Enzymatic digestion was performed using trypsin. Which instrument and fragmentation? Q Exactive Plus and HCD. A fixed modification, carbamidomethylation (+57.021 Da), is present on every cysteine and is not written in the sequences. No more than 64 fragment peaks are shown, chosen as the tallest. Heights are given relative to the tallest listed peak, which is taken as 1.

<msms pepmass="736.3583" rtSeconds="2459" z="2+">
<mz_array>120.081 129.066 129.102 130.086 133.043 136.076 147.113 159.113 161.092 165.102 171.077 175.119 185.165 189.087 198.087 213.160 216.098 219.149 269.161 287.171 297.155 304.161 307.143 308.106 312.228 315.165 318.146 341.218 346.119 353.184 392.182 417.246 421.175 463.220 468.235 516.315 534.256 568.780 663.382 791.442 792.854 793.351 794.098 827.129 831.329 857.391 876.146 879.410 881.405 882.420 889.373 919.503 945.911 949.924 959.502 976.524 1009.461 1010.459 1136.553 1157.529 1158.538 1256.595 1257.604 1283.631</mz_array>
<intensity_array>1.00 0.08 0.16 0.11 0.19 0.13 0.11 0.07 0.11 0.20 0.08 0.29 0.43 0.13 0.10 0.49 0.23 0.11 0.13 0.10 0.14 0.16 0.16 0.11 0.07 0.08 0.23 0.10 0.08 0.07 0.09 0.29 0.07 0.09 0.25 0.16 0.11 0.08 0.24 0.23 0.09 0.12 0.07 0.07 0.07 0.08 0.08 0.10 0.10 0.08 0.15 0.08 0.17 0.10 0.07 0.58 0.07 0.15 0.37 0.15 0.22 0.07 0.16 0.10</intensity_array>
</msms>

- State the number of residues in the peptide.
  Residue count: 12.

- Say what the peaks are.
  175.119 y1+; 304.161 y2+; 417.246 y3+; 516.315 y4+; 663.382 y5+; 791.442 y6+; 919.503 y7+; 976.524 y8+; 1136.553 y9+; 568.780 y9++; 1283.631 y10+; 189.087 b2+; 959.502 y8-NH3+; 171.077 b2-H2O+; 318.146 b3-H2O+; 161.092 a2+; 185.165 VL-CO internal; 213.160 VL internal; 308.106 FC internal; 346.119 CGQ internal; 120.081 immonium F; 133.043 immonium C(cam)

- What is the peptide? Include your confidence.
  TSFCGQQFVLER
Estimated confidence: 90%
Runners-up: none

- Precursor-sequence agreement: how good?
  Theoretical m/z = 736.3536, thus error = +6.4 ppm.

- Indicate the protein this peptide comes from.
  Beta-crystallin A3 (CRYBA1, P11843), residues 79 to 90.